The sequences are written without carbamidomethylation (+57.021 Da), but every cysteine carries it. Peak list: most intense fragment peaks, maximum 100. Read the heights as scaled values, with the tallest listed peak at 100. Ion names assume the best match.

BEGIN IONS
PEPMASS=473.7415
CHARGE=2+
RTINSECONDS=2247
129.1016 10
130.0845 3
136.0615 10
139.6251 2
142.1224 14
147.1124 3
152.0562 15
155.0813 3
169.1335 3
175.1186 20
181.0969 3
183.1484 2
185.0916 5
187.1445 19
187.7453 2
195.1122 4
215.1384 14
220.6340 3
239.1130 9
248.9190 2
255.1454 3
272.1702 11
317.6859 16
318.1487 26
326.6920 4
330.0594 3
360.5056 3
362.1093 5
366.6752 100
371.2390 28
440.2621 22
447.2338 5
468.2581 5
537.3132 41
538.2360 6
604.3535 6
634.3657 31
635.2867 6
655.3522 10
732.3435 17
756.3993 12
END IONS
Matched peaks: y1 = 175.1186, a2 = 187.1445, internal-PP = 195.1122, b2 = 215.1384, y4-H3PO4 2+ = 220.6340, y6-H3PO4 2+ = 317.6859, y5 2+ = 318.1487, internal-PPS(ph) = 362.1093, y6 2+ = 366.6752, y3 = 371.2390, y4-H3PO4 = 440.2621, y5-H3PO4 = 537.3132, y4 = 538.2360, y6-H3PO4 = 634.3657, y5 = 635.2867, y6 = 732.3435
Best hit: LTPPS(ph)PVR
Reliability: high
PTMs: phosphorylation on S5
From protein: Protein phosphatase 1 regulatory subunit 35 (PPP1R35, Q8TAP8)
Position in protein: 83-90
Measured neutral mass: 945.468 Da
Stretches of unproven order: L1-T2, P6-V7

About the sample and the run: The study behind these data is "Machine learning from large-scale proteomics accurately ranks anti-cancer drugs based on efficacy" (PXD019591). The specimen is from Homo sapiens. Conditions of this sample: material: cancer cell line. Protein cleavage by trypsin. MS/MS acquired on Q Exactive Plus.